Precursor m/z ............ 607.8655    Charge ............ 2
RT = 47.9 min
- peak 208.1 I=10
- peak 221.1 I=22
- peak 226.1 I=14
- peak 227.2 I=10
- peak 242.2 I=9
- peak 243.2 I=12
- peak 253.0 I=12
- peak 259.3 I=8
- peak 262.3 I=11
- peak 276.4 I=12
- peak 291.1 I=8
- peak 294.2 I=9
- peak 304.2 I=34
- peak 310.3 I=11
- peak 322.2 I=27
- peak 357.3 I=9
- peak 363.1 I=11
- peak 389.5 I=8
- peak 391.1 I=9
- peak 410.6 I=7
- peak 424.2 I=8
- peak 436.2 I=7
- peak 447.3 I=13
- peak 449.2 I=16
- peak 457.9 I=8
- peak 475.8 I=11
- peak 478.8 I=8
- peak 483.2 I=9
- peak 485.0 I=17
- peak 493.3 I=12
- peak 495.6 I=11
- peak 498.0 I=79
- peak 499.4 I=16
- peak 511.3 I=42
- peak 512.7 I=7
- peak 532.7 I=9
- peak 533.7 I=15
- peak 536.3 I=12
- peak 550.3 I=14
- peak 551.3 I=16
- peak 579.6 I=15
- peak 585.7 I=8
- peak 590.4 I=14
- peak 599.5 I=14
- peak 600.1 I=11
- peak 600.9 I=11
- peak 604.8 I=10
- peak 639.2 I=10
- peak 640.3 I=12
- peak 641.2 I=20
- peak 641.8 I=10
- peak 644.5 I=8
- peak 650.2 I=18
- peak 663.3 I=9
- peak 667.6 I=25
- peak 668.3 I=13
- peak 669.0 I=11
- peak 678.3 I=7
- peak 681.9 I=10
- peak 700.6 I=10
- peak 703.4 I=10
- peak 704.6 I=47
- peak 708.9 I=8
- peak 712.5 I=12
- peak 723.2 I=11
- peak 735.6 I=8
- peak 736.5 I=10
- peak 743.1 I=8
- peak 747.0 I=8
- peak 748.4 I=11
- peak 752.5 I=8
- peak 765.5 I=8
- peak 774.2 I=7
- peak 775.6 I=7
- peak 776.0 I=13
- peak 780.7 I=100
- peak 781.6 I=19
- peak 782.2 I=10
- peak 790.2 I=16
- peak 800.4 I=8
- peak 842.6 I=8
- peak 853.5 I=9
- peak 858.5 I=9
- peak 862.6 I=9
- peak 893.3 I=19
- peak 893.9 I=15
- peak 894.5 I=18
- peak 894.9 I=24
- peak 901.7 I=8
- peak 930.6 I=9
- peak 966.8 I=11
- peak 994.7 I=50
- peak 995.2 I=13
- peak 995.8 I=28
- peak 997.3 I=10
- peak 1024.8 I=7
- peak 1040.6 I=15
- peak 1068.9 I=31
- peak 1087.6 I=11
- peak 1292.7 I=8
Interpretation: GYTIIRPGPLK - 0.99
Elemental formula: C57H95N15O14
Precursor error: -1.5 ppm
Share of listed intensity explained: 36%
Cleavages seen: 8 of 10
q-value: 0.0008
Assignments:
780.7: y7
498.0: y9(2+)
994.7: y9
704.6: b6
511.3: y5
304.2: b3-18
1068.9: b10
322.2: b3
667.6: y6
221.1: b2
781.6: y7 13C
579.6: y10(2+)
357.3: y3
858.5: b8
242.2: y2-18
294.2: a3

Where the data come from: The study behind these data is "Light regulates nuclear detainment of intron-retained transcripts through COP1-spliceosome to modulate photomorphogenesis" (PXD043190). Taxon: Arabidopsis thaliana. The sample: genotype: DCS4 overexpression (Flag tag); treatment: immunoprecipitation bait DCS4 (Flag tag). Enzymatic digestion was performed using trypsin. The peptide ions were fragmented by HCD; the mass spectrometer was Orbitrap Fusion. MS2 resolution: low (0.5 m/z tolerance).